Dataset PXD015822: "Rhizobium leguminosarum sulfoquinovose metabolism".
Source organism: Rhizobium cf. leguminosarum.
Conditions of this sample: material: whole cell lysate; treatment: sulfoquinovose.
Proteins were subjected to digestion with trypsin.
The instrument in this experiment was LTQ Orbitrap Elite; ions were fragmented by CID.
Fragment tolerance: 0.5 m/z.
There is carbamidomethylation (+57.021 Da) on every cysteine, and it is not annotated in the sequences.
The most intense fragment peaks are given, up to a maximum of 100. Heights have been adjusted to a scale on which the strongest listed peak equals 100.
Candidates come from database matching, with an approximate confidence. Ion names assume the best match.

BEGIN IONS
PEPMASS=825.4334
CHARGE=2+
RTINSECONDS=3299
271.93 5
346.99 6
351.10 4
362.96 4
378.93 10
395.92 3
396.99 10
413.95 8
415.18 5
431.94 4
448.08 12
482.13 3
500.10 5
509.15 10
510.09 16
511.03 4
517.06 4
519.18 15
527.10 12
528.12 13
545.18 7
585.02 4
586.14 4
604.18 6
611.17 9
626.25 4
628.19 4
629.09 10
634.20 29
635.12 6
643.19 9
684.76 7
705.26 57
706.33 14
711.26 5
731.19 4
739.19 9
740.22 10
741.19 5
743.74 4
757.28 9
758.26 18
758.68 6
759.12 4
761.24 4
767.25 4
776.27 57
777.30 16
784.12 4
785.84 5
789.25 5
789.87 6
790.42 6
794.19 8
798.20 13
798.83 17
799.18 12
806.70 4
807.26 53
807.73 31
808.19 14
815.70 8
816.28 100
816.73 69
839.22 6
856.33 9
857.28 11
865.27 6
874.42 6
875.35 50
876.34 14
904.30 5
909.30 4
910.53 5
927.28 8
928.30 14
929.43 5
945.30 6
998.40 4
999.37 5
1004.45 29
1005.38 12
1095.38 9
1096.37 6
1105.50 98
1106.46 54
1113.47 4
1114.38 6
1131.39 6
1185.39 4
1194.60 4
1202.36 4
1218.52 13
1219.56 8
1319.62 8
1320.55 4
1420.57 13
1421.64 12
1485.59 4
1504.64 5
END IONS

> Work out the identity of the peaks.
y3	346.99
b4	431.94
y4	448.08
y5	519.18
b5-H2O	527.10
b5-NH3	528.12
b5	545.18
b6-H2O	628.19
b6-NH3	629.09
y6	634.20
y6 isotope	635.12
y7	705.26
y7 isotope	706.33
b7-H2O	757.28
b7-NH3	758.26
y15++	761.24
y8	776.27
y8 isotope	777.30
prec-H2O++	816.28
b8-H2O	856.33
b8-NH3	857.28
b8	874.42
y9	875.35
y9 isotope	876.34
b9-H2O	927.28
b9-NH3	928.30
b9-NH3 isotope	929.43
b9	945.30
b10-H2O	998.40
b10-NH3	999.37
y10	1004.45
y10 isotope	1005.38
y11	1105.50
y11 isotope	1106.46
b11-H2O	1113.47
b11-NH3	1114.38
b11	1131.39
b12-NH3	1185.39
b12	1202.36
y12	1218.52
y12 isotope	1219.56
y13	1319.62
y13 isotope	1320.55
y14	1420.57
y14 isotope	1421.64
b15-H2O	1485.59
y15-NH3	1504.64

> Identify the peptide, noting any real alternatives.
QTTTITEVAADATTVK [0.99]

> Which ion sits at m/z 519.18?
The ion at m/z 519.18 is y5, corresponding to the last 5 residues (ATTVK), charge 1+.

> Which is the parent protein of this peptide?
Autotransporter-associated beta strand protein (GGI64_003098, A0A7Z0DZX4, Rhizobium leguminosarum), residues 165 to 180; number of other genes with the same peptide: 13.

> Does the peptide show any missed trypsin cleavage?
No, none.